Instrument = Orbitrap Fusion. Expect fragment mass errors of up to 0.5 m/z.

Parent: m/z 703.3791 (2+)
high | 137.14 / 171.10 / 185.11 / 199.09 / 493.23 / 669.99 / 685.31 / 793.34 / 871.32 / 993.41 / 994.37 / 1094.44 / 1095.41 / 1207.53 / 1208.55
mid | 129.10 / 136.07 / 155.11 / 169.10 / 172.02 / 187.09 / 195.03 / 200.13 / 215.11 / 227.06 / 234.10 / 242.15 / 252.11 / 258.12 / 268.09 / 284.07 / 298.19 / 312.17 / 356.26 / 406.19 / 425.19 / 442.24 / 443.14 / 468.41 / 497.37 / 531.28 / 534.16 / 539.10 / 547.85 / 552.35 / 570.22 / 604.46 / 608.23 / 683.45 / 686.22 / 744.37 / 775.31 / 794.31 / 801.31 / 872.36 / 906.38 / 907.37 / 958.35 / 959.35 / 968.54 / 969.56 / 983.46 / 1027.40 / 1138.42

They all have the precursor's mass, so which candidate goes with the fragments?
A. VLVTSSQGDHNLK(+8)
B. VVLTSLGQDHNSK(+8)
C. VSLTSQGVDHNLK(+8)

Best fit: B

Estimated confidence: 99%
Peak assignments: 155.11 [y1+], 242.15 [y2+], 356.26 [y3+], 493.23 [y4+], 608.23 [y5+], 793.34 [y7+], 906.38 [y8+], 993.41 [y9+], 497.37 [y9++], 1094.44 [y10+], 547.85 [y10++], 1207.53 [y11+], 604.46 [y11++], 199.09 [b2+], 312.17 [b3+], 137.14 [y1-H2O+], 775.31 [y7-H2O+], 171.10 [a2+], 794.31 [y7+ M+1], 907.37 [y8+ M+1], 994.37 [y9+ M+1], 1095.41 [y10+ M+1], 1208.55 [y11+ M+1]